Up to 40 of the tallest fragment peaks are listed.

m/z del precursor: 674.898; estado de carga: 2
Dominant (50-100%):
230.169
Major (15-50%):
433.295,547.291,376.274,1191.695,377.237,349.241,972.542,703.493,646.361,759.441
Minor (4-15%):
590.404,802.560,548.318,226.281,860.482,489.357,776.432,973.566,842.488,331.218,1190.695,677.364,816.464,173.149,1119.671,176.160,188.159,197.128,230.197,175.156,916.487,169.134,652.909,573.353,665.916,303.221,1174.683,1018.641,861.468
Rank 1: (tmt)-FPVVEN(deam)GK(tmt)
Probability: 99%
Alternative assignments: nothing close
Molecular formula: C57[13C]8H103N11[15N]2O17
Calculated monoisotopic mass: 1347.7804 Da
Explained intensity: 48%
From protein: Membrane cofactor protein (CD46, P15529)
Taxon: Homo sapiens
Order taken from the database: P2-V3
Peak identities: 230.169 is intact tag, 349.241 is a1, 376.274 is y1, 377.237 is b1, 433.295 is y2, 548.318 is y3, 573.353 is b3, 677.364 is y4, 776.432 is y5, 916.487 is b6, 972.542 is y7

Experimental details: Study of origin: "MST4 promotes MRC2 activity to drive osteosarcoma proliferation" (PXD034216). The sample material stems from Homo sapiens. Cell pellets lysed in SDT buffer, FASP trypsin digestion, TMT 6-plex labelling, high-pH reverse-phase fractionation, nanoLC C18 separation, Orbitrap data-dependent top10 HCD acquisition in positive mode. Conditions of this sample: strain: SaOS-2; material: osteosarcoma cells; tmt mix: MST4 overexpression and empty vector control, three replicates each. Cleavage enzyme: trypsin. The instrument was Orbitrap Fusion, and the fragmentation method was HCD.